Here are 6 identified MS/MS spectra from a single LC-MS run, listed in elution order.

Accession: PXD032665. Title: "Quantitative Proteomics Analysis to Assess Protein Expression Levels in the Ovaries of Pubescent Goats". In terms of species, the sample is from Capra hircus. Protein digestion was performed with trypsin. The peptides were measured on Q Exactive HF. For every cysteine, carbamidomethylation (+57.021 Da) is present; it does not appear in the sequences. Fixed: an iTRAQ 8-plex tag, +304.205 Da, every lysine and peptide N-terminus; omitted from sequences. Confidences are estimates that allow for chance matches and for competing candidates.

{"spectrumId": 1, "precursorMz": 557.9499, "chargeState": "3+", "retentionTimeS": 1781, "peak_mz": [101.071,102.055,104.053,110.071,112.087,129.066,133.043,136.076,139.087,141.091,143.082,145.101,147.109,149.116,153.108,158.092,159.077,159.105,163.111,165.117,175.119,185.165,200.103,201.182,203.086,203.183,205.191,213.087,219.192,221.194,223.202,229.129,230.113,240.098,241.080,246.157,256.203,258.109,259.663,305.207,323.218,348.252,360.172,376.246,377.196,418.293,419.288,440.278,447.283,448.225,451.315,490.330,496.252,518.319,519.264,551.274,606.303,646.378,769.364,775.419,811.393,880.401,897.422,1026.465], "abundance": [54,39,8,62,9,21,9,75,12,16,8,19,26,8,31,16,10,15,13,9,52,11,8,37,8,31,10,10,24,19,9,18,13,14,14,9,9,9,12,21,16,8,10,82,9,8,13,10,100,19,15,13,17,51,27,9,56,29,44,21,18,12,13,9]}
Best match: AAAQEQYSAAMAR
Probability: 0.99
Next best: nothing close
Calculated monoisotopic mass: 1670.8353 Da
Precursor error: -4.4 ppm
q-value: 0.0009
Observed mass: 1670.828 Da
Interpreted peaks:
447.283	b2
376.246	b1
136.076	Y immonium
606.303	y6
101.071	Q immonium
175.119	y1
518.319	b3
769.364	y7
102.055	E immonium
646.378	b4
519.264	y5
775.419	b5
229.129	y2-NH3
158.092	y1-NH3
240.098	int. QE-H2O
230.113	int. SAA
897.422	y8
419.288	a2
490.330	a3
880.401	y8-NH3
159.077	int. SA
360.172	y3-NH3
246.157	y2
377.196	y3
258.109	int. QE
1026.465	y9
112.087	R-NH3 immonium
348.252	a1
143.082	int. AA
200.103	int. AQ
104.053	M immonium
203.086	int. AM

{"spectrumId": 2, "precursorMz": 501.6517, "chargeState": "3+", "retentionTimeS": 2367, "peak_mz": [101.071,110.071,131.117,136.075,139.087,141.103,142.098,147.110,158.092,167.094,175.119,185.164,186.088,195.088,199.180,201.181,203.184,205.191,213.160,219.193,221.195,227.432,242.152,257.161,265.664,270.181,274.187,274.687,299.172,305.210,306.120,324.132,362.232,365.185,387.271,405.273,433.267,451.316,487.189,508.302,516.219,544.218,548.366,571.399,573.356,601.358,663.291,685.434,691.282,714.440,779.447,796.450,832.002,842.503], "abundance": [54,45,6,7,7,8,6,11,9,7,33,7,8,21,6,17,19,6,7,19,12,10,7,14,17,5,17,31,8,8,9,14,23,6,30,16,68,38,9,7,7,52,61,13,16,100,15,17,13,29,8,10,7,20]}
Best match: GAPALQLPK
Probability: 0.99
Next best: nothing close
Calculated monoisotopic mass: 1501.9442 Da
Precursor error: -7.2 ppm
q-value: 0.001
Observed mass: 1501.933 Da
Interpreted peaks:
601.358	b4
433.267	b2
548.366	y2
101.071	Q immonium
451.316	y1
274.687	y2²⁺
714.440	b5
362.232	b1
842.503	b6
405.273	a2
305.210	tag ion

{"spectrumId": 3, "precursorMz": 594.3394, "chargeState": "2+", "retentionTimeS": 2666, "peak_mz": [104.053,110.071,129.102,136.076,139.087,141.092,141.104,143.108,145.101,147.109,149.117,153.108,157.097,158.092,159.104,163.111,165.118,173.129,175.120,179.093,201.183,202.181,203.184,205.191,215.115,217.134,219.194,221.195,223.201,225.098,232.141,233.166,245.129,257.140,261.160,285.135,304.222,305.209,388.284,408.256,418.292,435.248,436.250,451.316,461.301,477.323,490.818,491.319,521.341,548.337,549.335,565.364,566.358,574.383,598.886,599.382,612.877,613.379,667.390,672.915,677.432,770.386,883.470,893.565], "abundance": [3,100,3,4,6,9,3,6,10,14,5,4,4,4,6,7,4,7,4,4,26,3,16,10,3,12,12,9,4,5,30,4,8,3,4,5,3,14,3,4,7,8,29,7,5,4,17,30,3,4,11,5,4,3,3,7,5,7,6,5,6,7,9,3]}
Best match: IFIYDGR
Probability: 0.90
Next best: nothing close
Calculated monoisotopic mass: 1186.6653 Da
Precursor error: -0.9 ppm
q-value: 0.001
Observed mass: 1186.664 Da
Interpreted peaks:
232.141	y2
770.386	y6
418.292	b1
565.364	b2
136.076	Y immonium
158.092	y1-NH3
175.120	y1
215.115	y2-NH3

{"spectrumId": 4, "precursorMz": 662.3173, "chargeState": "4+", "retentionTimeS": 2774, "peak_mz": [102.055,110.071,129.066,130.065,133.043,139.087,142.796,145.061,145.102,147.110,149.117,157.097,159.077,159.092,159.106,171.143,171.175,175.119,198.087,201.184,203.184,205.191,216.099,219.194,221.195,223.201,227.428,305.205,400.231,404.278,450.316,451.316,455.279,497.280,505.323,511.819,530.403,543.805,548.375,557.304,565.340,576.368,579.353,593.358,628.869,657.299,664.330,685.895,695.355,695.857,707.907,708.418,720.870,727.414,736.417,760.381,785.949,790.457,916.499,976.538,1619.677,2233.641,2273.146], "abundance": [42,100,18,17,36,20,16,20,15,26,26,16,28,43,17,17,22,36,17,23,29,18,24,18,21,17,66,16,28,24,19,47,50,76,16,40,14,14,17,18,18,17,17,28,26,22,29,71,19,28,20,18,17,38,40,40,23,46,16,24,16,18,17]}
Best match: VTAVDWHFEEAVDGECPPQR
Probability: 0.99
Next best: nothing close
Calculated monoisotopic mass: 2645.2487 Da
Precursor error: -3.3 ppm
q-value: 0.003
Observed mass: 2645.240 Da
Interpreted peaks:
110.071	H immonium
497.280	y4
790.457	b5
159.092	W immonium
102.055	E immonium
175.119	y1
133.043	C(cam) immonium
400.231	y3
695.857	b9²⁺+i
404.278	b1
976.538	b6
695.355	b9²⁺
557.304	b7²⁺
548.375	a3
576.368	b3
505.323	b2

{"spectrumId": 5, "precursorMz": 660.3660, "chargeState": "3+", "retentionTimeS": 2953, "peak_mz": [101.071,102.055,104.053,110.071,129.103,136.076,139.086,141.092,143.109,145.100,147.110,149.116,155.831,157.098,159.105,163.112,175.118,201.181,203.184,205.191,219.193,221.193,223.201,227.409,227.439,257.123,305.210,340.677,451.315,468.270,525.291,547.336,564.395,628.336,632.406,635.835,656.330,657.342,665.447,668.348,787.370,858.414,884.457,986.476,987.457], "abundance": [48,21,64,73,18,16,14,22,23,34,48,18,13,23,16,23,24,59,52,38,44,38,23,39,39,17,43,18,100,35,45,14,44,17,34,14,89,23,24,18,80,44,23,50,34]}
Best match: YGMMAQVTQTLK
Probability: 0.99
Next best: nothing close
Calculated monoisotopic mass: 1978.0841 Da
Precursor error: -4.0 ppm
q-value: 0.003
Observed mass: 1978.076 Da
Interpreted peaks:
451.315	y1
656.330	b3
787.370	b4
104.053	M immonium
101.071	Q immonium
525.291	b2
564.395	y2
858.414	b5
305.210	tag ion
468.270	b1
665.447	y3
628.336	a3
136.076	Y immonium

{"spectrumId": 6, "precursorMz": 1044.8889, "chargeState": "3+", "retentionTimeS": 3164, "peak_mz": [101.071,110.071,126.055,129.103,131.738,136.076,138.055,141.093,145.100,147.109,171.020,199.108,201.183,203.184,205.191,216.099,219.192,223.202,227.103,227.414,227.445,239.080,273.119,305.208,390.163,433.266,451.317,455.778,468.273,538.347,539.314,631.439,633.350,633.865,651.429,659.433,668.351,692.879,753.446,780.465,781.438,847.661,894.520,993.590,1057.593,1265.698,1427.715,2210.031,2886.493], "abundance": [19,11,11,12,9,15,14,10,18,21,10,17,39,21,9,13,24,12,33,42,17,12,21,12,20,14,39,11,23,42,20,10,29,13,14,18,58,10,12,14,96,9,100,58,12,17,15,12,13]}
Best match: YAELLVSQGVVNQPEYEEEISK
Probability: 0.99
Next best: nothing close
Calculated monoisotopic mass: 3131.6488 Da
Precursor error: -1.2 ppm
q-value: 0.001
Protein: 2-oxoglutarate dehydrogenase complex component E1 (OGDH, A0A8C2QS35)
Observed mass: 3131.645 Da
Interpreted peaks:
894.520	b5
781.438	b4
668.351	b3
993.590	b6
538.347	y2
451.317	y1
227.103	int. PE
468.273	b1
273.119	int. SQG
390.163	int. PEY
539.314	b2
101.071	Q immonium
1265.698	b9
199.108	int. PE-CO
136.076	Y immonium
1427.715	y9
651.429	y3
780.465	y4
216.099	int. SQ
753.446	a4